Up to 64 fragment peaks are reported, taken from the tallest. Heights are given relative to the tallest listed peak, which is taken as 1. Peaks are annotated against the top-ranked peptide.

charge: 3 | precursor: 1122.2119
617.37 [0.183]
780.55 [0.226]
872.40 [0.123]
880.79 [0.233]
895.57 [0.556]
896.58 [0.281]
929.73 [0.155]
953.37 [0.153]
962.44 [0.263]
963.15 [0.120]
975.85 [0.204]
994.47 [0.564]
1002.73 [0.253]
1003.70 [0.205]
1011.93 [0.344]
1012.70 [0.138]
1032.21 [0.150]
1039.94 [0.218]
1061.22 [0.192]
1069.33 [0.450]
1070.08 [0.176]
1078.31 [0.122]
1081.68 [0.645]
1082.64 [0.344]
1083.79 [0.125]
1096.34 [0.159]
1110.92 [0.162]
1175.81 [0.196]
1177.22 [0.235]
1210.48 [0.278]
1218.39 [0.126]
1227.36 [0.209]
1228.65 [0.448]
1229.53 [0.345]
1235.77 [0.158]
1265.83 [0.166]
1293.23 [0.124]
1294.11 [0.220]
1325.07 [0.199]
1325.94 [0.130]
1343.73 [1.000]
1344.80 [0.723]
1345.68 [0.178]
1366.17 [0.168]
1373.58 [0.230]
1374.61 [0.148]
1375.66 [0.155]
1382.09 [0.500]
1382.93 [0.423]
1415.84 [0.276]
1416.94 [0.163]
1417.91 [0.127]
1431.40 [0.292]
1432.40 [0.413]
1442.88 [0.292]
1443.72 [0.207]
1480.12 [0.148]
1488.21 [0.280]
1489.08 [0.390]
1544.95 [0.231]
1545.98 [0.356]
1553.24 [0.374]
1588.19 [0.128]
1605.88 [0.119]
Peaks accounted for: 617.37 y5; 780.55 y6; 895.57 y7; 994.47 y8; 1081.68 y9; 1228.65 y10; 1343.73 y11; 1442.88 y12; 1605.88 y13; 975.85 y17²⁺; 1032.21 y18²⁺; 1096.34 y19²⁺; 1210.48 y21²⁺; 1325.07 y23²⁺; 1382.09 y24²⁺; 1431.40 y25²⁺; 1544.95 y27²⁺; 1415.84 b12; 962.44 b17²⁺; 1011.93 b18²⁺; 1069.33 b19²⁺; 1235.77 b22²⁺; 1293.23 b23²⁺; 1002.73 b18-H2O²⁺; 1177.22 b21-H2O²⁺; 880.79 b16²⁺ or y15-H2O²⁺; 1488.21 y26²⁺ or b26²⁺; 896.58 y7 13C; 1082.64 y9 13C; 1229.53 y10 13C; 1344.80 y11 13C; 1416.94 b12 13C; 1443.72 y12 13C
First choice: LYNLVNTQLDKLGDGDYVDFSVDYNLENK
Certainty: secure, 99%
Other possibilities: none in contention
Modifications: none
Theoretical neutral mass: 3363.6147 Da
Mass error: -0.2 ppm
Cleavages seen: 17 of 28
Source protein: Precursor of the S-layer proteins (slpA, Q183M8)
Position in protein: 88-116
Species: Clostridioides difficile
Precursor neutral mass: 3363.614 Da
Order taken from the database: L1-Y2, N3-L4, T7-Q8, L9-D10, G13-D16, N25-K29

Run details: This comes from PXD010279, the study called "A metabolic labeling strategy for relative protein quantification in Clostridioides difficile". The sample was taken from Clostridioides difficile 630. Conditions of this sample: strain: 630Δerm; material: cells; extract: cytosolic protein fraction; medium: brain heart infusion (BHI) complex medium; time: late exponential phase; internal standard: 15N-labelled cells grown on 15N-CDCM. Enzymatic digestion was performed using trypsin. Mass spectrometer LTQ Orbitrap Velos, fragmentation CID. Fragment masses are of low resolution, good to about 0.5 m/z.